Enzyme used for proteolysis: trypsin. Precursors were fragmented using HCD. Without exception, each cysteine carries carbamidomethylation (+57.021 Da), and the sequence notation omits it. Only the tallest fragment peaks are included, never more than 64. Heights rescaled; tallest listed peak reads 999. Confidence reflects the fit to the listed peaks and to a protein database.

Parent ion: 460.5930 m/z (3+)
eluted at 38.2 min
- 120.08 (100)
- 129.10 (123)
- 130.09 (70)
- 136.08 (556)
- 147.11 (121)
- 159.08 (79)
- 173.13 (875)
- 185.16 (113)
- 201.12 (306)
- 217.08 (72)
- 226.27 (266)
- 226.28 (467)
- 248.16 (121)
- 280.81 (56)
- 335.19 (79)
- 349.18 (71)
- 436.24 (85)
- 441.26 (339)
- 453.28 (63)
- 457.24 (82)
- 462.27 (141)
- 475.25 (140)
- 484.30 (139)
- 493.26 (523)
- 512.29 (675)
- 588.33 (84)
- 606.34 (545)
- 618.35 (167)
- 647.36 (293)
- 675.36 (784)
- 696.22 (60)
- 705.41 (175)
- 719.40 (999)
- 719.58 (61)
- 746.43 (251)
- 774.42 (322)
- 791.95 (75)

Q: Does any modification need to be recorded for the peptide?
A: No reportable modification.

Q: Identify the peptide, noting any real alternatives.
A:
1. RVNAAYVIGTSTK, probability 0.99

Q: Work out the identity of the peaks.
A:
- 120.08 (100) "b2-NH3++"
- 129.10 (123) "y1-H2O+"
- 130.09 (70) "y1-NH3+"
- 136.08 (556) "imm Y"
- 147.11 (121) "y1+"
- 159.08 (79) "internal-GT"
- 173.13 (875) "?"
- 185.16 (113) "?"
- 201.12 (306) "?"
- 217.08 (72) "?"
- 226.27 (266) "?"
- 226.28 (467) "?"
- 248.16 (121) "y2+"
- 280.81 (56) "?"
- 335.19 (79) "y3+"
- 349.18 (71) "?"
- 436.24 (85) "y4+"
- 441.26 (339) "b4+"
- 453.28 (63) "?"
- 457.24 (82) "?"
- 462.27 (141) "?"
- 475.25 (140) "y5-H2O+"
- 484.30 (139) "a5+"
- 493.26 (523) "y5+"
- 512.29 (675) "b5+"
- 588.33 (84) "y6-H2O+"
- 606.34 (545) "y6+"
- 618.35 (167) "?"
- 647.36 (293) "a6+"
- 675.36 (784) "b6+"
- 696.22 (60) "?"
- 705.41 (175) "y7+"
- 719.40 (999) "?"
- 719.58 (61) "?"
- 746.43 (251) "a7+"
- 774.42 (322) "b7+"
- 791.95 (75) "?"

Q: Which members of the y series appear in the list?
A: y1, y2, y3, y4, y5, y6 and y7.